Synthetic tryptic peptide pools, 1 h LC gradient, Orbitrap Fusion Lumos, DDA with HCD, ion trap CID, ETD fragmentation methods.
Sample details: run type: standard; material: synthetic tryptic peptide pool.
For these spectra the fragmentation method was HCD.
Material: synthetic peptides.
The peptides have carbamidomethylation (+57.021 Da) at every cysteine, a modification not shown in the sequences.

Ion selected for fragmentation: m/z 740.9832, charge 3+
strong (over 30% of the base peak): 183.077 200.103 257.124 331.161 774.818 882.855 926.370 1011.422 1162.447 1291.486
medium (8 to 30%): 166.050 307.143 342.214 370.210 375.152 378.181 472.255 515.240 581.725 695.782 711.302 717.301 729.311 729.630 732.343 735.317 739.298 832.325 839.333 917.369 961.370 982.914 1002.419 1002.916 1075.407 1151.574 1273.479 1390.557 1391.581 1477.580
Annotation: 307.143 -> y(2); 378.181 -> y(3); 515.240 -> y(4); 717.301 -> y(6); 832.325 -> y(7); 961.370 -> y(8); 1075.407 -> y(9); 1162.447 -> y(10); 581.725 -> y(10)(2+); 1291.486 -> y(11); 1390.557 -> y(12); 695.782 -> y(12)(2+); 1477.580 -> y(13); 739.298 -> y(13)(2+); 774.818 -> y(14)(2+); 839.333 -> y(15)(2+); 882.855 -> y(16)(2+); 926.370 -> y(17)(2+); 982.914 -> y(18)(2+); 1011.422 -> y(19)(2+); 200.103 -> b(2); 257.124 -> b(3); 370.210 -> b(4); 1273.479 -> y(11)-H2O; 917.369 -> y(17)-H2O(2+); 1002.419 -> y(19)-H2O(2+); 1002.916 -> y(19)-NH3(2+); 183.077 -> b(2)-NH3; 342.214 -> a(4); 375.152 -> internal SSEA; 1391.581 -> y(12) M+1
Peptide: AQGLSSEASVESNEDSDHACK [secure]
Mods: only the fixed ones | Chemical formula: C86H137N27O40S | Theoretical neutral mass: 2219.9237 Da | Precursor error: +1.8 ppm | Explained intensity: 87% | Precursor neutral mass: 2219.928 Da | Stretches of unproven order: A1-Q2, S16-D17, C20-K21